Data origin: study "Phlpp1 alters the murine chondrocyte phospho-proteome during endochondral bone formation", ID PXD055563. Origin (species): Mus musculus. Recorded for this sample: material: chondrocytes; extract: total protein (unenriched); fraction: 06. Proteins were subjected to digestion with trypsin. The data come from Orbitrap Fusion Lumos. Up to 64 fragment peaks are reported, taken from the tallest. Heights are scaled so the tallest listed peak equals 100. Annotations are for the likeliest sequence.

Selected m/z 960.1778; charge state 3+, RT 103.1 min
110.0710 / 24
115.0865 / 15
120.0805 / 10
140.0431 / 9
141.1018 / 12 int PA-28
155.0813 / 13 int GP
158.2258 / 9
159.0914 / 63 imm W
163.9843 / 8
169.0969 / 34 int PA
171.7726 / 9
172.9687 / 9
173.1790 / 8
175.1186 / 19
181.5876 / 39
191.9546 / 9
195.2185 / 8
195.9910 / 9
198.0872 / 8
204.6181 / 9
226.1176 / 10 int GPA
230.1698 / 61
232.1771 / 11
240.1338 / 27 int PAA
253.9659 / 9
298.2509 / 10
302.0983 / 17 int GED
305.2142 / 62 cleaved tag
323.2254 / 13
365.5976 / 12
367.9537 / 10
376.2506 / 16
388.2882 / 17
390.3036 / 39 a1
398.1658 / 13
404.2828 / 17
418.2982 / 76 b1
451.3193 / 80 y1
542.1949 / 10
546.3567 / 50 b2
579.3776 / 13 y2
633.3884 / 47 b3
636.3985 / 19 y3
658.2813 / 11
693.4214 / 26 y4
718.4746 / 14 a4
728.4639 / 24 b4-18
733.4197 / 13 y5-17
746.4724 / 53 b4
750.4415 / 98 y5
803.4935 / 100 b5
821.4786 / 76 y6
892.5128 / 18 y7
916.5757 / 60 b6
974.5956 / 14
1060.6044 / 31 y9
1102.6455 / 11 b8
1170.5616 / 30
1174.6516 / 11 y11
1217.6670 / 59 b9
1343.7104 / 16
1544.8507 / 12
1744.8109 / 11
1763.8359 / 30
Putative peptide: [+304.2071]-IQSLGLGEDWSVDGGPAAAGGGQK[+304.2071] [almost certain]
Formula: C113[13C]14H202N30[15N]4O41 | Precursor error: -0.1 ppm | Intensity explained: 69% | Backbone bonds with an ion: 17 of 23 | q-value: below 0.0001